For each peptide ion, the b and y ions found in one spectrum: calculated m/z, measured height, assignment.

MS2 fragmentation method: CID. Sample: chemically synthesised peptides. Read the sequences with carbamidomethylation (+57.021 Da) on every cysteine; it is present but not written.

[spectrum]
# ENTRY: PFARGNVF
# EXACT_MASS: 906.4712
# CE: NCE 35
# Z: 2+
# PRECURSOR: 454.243
* (166.086,0.25) (y1)
* (245.128,0.10) (b2)
* (265.155,0.05) (y2)
* (316.166,0.02) (b3)
* (322.169,0.14) (b6^2+)
* (371.703,1.00) (b7^2+)
* (379.198,0.02) (y3)
* (405.716,0.02) (y7^2+)
* (436.219,0.17) (y4)
* (472.267,0.06) (b4)
* (592.320,0.02) (y5)
* (643.331,0.17) (b6)
* (663.357,0.38) (y6)
* (742.399,0.45) (b7)
* (810.426,0.11) (y7)

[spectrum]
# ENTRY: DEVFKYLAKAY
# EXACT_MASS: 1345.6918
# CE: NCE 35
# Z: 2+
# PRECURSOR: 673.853
* (245.077,0.44) (b2)
* (253.118,0.14) (y2)
* (344.145,0.31) (b3)
* (381.213,0.16) (y3)
* (391.690,0.01) (b6^2+)
* (428.750,0.04) (y7^2+)
* (452.250,0.22) (y4)
* (491.214,0.11) (b4)
* (502.284,0.13) (y8^2+)
* (547.798,0.16) (b9^2+)
* (551.818,0.55) (y9^2+)
* (565.334,0.17) (y5)
* (583.316,1.00) (b10^2+)
* (616.340,0.21) (y10^2+)
* (619.309,0.05) (b5)
* (728.398,0.32) (y6)
* (782.372,0.15) (b6)
* (856.493,0.31) (y7)
* (895.456,0.26) (b7)
* (966.493,0.60) (b8)
* (1003.561,0.39) (y8)
* (1094.588,0.28) (b9)
* (1102.630,0.08) (y9)
* (1165.625,0.03) (b10)

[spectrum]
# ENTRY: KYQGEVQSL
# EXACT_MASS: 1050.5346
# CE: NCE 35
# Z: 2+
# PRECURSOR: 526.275
* (219.134,0.41) (y2)
* (292.166,0.06) (b2)
* (347.193,0.21) (y3)
* (417.211,0.05) (b7^2+)
* (420.224,0.22) (b3)
* (446.261,0.32) (y4)
* (460.727,0.39) (b8^2+)
* (477.246,0.03) (b4)
* (575.304,0.02) (y5)
* (606.288,0.52) (b5)
* (632.325,0.22) (y6)
* (705.357,0.48) (b6)
* (760.384,0.08) (y7)
* (833.415,1.00) (b7)
* (920.447,0.22) (b8)

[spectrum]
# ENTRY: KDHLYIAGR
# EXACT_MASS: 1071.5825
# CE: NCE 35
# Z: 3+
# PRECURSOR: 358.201
* (152.092,0.03) (y3^2+)
* (175.119,0.05) (y1)
* (208.634,0.13) (y4^2+)
* (232.140,0.18) (y2)
* (244.129,0.02) (b2)
* (247.640,0.05) (b4^2+)
* (290.166,0.13) (y5^2+)
* (303.178,0.96) (y3)
* (329.171,0.48) (b5^2+)
* (346.708,0.29) (y6^2+)
* (381.188,0.17) (b3)
* (385.713,0.39) (b6^2+)
* (415.238,0.04) (y7^2+)
* (416.262,1.00) (y4)
* (421.232,0.11) (b7^2+)
* (449.743,0.03) (b8^2+)
* (472.751,0.18) (y8^2+)
* (494.272,0.12) (b4)
* (579.325,0.18) (y5)
* (657.336,0.08) (b5)

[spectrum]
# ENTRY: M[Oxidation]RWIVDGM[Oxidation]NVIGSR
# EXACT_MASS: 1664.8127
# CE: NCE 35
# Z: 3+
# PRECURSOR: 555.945
* (175.119,0.02) (y1)
* (262.151,0.03) (y2)
* (302.157,0.02) (b4^2+)
* (304.144,0.01) (b2)
* (319.172,0.28) (y3)
* (323.188,0.01) (y6^2+)
* (351.691,0.05) (b5^2+)
* (396.705,0.04) (y7^2+)
* (409.205,0.04) (b6^2+)
* (425.216,0.05) (y8^2+)
* (432.257,1.00) (y4)
* (437.716,0.02) (b7^2+)
* (482.729,0.12) (y9^2+)
* (490.223,0.03) (b3)
* (511.233,0.52) (b8^2+)
* (531.325,0.09) (y5)
* (532.264,0.12) (y10^2+)
* (568.255,0.07) (b9^2+)
* (603.307,0.22) (b4)
* (617.789,0.68) (b10^2+)
* (645.368,0.10) (y6)
* (674.331,0.16) (b11^2+)
* (681.845,0.03) (y12^2+)
* (702.376,0.14) (b5)
* (746.358,0.07) (b13^2+)
* (792.403,0.02) (y7)
* (817.403,0.05) (b6)
* (849.425,0.02) (y8)
* (874.424,0.01) (b7)
* (964.452,0.05) (y9)

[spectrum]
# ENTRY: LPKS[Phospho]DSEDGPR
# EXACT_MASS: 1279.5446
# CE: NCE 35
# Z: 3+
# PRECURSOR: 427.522
* (136.589,0.02) (y2^2+)
* (175.119,0.13) (y1)
* (211.144,0.04) (b2)
* (222.614,0.03) (y4^2+)
* (253.622,0.03) (b4^2+)
* (272.172,0.10) (y2)
* (287.135,0.03) (y5^2+)
* (311.136,0.09) (b5^2+)
* (329.193,0.48) (y3)
* (330.651,0.11) (y6^2+)
* (339.239,0.03) (b3)
* (354.652,0.09) (b6^2+)
* (388.164,0.02) (y7^2+)
* (419.173,0.58) (b7^2+)
* (444.220,0.47) (y4)
* (476.687,0.22) (b8^2+)
* (505.197,0.07) (b9^2+)
* (506.237,0.08) (b4)
* (535.711,0.37) (y9^2+)
* (553.724,0.06) (b10^2+)
* (573.263,0.11) (y5)
* (584.238,1.00) (y10^2+)
* (621.264,0.05) (b5)
* (660.295,0.04) (y6)
* (708.296,0.02) (b6)
* (837.339,0.02) (b7)
* (942.320,0.01) (y8)

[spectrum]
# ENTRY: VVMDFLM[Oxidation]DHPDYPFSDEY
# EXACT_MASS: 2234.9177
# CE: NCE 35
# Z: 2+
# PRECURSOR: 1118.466
* (445.212,0.02) (b4)
* (513.183,0.07) (y4)
* (592.280,0.01) (b5)
* (658.786,0.02) (b11^2+)
* (740.318,0.02) (b12^2+)
* (757.304,0.46) (y6)
* (766.288,0.01) (y12^2+)
* (788.844,0.05) (b13^2+)
* (822.830,0.04) (y13^2+)
* (852.399,0.03) (b7)
* (862.378,0.04) (b14^2+)
* (905.894,0.05) (b15^2+)
* (920.367,0.17) (y7)
* (953.877,0.14) (y15^2+)
* (963.408,0.12) (b16^2+)
* (967.426,0.10) (b8)
* (1019.398,0.17) (y16^2+)
* (1027.929,0.39) (b17^2+)
* (1035.394,0.06) (y8)
* (1068.932,0.02) (y17^2+)
* (1104.485,0.10) (b9)
* (1269.506,0.02) (y10)
* (1316.565,0.14) (b11)
* (1384.533,0.11) (y11)
* (1479.628,1.00) (b12)
* (1531.568,0.15) (y12)
* (1644.652,0.08) (y13)
* (1723.750,0.23) (b14)
* (1791.721,0.04) (y14)
* (1925.808,0.02) (b16)

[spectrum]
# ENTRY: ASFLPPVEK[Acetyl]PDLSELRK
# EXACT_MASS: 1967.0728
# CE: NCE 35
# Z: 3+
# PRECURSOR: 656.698
* (306.145,0.04) (b3)
* (419.229,0.09) (b4)
* (554.805,0.01) (b10^2+)
* (628.846,0.01) (y10^2+)
* (726.906,0.02) (y12^2+)
* (775.433,1.00) (y13^2+)
* (776.898,0.01) (b14^2+)
* (831.975,0.04) (y14^2+)
* (905.509,0.03) (y15^2+)

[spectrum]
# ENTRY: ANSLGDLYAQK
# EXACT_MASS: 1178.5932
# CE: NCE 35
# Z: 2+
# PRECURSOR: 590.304
* (186.087,0.07) (b2)
* (273.119,0.10) (b3)
* (275.171,0.04) (y2)
* (346.208,0.14) (y3)
* (369.195,0.07) (y6^2+)
* (386.203,0.07) (b4)
* (443.225,0.02) (b5)
* (497.764,0.10) (y9^2+)
* (509.272,0.26) (y4)
* (554.785,0.04) (y10^2+)
* (558.252,0.05) (b6)
* (622.356,0.11) (y5)
* (671.336,0.06) (b7)
* (737.383,0.14) (y6)
* (794.404,1.00) (y7)
* (834.399,0.06) (b8)
* (905.436,0.03) (b9)
* (907.488,0.23) (y8)
* (994.520,0.42) (y9)
* (1033.495,0.09) (b10)

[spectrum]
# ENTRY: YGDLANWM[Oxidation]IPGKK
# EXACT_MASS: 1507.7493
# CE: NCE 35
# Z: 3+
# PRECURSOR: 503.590
* (147.113,0.02) (y1)
* (215.145,0.02) (y4^2+)
* (221.092,0.08) (b2)
* (332.229,0.02) (y3)
* (336.119,0.12) (b3)
* (345.204,0.01) (y6^2+)
* (429.282,0.16) (y4)
* (438.244,0.07) (y7^2+)
* (449.203,0.04) (b4)
* (495.266,0.32) (y8^2+)
* (520.240,0.03) (b5)
* (530.784,0.40) (y9^2+)
* (542.366,0.04) (y5)
* (587.326,0.27) (y10^2+)
* (634.283,0.03) (b6)
* (644.840,0.71) (y11^2+)
* (673.350,1.00) (y12^2+)
* (681.829,0.03) (b12^2+)
* (689.401,0.06) (y6)
* (820.362,0.01) (b7)
* (875.481,0.02) (y7)
* (967.398,0.01) (b8)

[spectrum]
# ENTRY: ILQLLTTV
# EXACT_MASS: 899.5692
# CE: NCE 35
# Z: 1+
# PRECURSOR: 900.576
* (355.234,0.27) (b3)
* (468.318,0.40) (b4)
* (546.350,0.08) (y5)
* (581.402,1.00) (b5)
* (674.408,0.10) (y6)
* (682.450,0.88) (b6)
* (783.497,0.85) (b7)

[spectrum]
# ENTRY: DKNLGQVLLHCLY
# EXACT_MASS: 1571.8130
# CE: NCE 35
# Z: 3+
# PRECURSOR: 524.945
* (182.081,0.10) (y1)
* (328.672,0.01) (b6^2+)
* (378.206,0.02) (b7^2+)
* (409.715,0.02) (y6^2+)
* (559.819,0.01) (b10^2+)
* (592.255,0.02) (y4)
* (639.835,0.16) (b11^2+)
* (656.336,0.04) (b6)
* (696.377,1.00) (b12^2+)
* (705.339,0.08) (y5)
* (755.405,0.05) (b7)
* (818.423,0.06) (y6)
* (917.491,0.02) (y7)

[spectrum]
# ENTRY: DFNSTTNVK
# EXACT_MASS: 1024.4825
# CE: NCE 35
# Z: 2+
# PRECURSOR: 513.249
* (147.113,0.01) (y1)
* (246.181,0.06) (y2)
* (263.103,0.36) (b2)
* (360.224,0.09) (y3)
* (377.146,0.12) (b3)
* (382.201,0.07) (y7^2+)
* (455.735,0.04) (y8^2+)
* (461.272,0.19) (y4)
* (464.178,0.15) (b4)
* (562.320,0.26) (y5)
* (565.225,0.04) (b5)
* (649.352,0.48) (y6)
* (666.273,0.02) (b6)
* (763.394,1.00) (y7)
* (780.316,0.03) (b7)
* (879.384,0.09) (b8)